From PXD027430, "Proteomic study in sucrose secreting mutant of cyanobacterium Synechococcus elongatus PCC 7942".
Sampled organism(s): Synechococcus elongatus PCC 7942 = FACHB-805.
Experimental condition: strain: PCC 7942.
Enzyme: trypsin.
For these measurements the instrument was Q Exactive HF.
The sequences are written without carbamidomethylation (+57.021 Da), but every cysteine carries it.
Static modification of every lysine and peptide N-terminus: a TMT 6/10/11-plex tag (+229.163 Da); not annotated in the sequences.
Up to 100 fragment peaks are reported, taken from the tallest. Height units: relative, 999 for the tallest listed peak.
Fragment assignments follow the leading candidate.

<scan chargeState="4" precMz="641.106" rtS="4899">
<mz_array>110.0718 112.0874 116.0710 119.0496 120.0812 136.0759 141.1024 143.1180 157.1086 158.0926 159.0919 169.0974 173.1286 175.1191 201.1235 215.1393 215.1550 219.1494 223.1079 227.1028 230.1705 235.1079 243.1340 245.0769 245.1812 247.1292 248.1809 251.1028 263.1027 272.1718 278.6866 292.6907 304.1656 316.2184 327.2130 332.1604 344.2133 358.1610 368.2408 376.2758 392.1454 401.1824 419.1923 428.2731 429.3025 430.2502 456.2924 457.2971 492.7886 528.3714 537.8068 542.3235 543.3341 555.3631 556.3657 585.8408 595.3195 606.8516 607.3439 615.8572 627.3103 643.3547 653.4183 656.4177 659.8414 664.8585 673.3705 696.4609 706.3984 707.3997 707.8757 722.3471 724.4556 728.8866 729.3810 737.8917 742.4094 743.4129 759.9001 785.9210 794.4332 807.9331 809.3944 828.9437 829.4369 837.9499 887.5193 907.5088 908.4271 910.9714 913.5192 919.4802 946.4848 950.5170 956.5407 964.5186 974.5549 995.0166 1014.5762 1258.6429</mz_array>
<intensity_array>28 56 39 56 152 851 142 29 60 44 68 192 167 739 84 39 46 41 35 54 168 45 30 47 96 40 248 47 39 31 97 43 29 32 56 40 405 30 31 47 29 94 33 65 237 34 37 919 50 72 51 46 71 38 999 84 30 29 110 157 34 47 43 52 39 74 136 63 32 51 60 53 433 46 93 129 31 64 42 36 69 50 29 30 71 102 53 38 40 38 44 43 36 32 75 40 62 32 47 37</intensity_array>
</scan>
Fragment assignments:
y1+	175.1191
y3+	428.2731
y4++	292.6907
y8++	492.7886
y9++	542.3235
y10++	615.8572
y11++	673.3705
y12++	737.8917
y13++	794.4332
y14++	837.9499
y15++	919.4802
b1+	344.2133
b2+	457.2971
b3+	556.3657
b4+	653.4183
b5+	724.4556
b6+	887.5193
b7+	974.5549
y1-H2O+	157.1086
y1-NH3+	158.0926
y10-H2O++	606.8516
y10-NH3++	607.3439
y11-NH3++	664.8585
y12-H2O++	728.8866
y12-NH3++	729.3810
y13-NH3++	785.9210
y14-H2O++	828.9437
y14-NH3++	829.4369
y15-NH3++	910.9714
y16-NH3++	946.4848
y17-NH3++	995.0166
b7-H2O+	956.5407
a1+	316.2184
a2+	429.3025
a3+	528.3714
a5+	696.4609
internal-PA-CO	141.1024
internal-PA	169.0974
internal-SL-CO	173.1286
internal-SL	201.1235
internal-LE-CO	215.1393
internal-YS-CO	223.1079
internal-AY	235.1079
internal-LE	243.1340
internal-ED	245.0769
internal-YS	251.1028
internal-DF	263.1027
internal-PAY	332.1604
internal-LED	358.1610
internal-EDF	392.1454
internal-PAYS	419.1923
imm R-NH3	112.0874
imm F	120.0812
imm Y	136.0759
cleaved tag	230.1705
Putative IDs:
1) NIVPAYSLEDFVASLERPRR (prob. 99%)
Monoisotopic mass: 2560.3965 Da
Share of listed intensity explained: 77%
Cleavages seen: 15 of 19
Stretches of unproven order: A13-E16, P18-R19
Probable second peptide in the scan: AEILQEVWGYTPER, 3+, precursor 640.67. Ions: b2+ 430.2502, b3+ 543.3341, b4+ 656.4177, y6+ 722.3471, y7+ 908.4271, b6+ 913.5192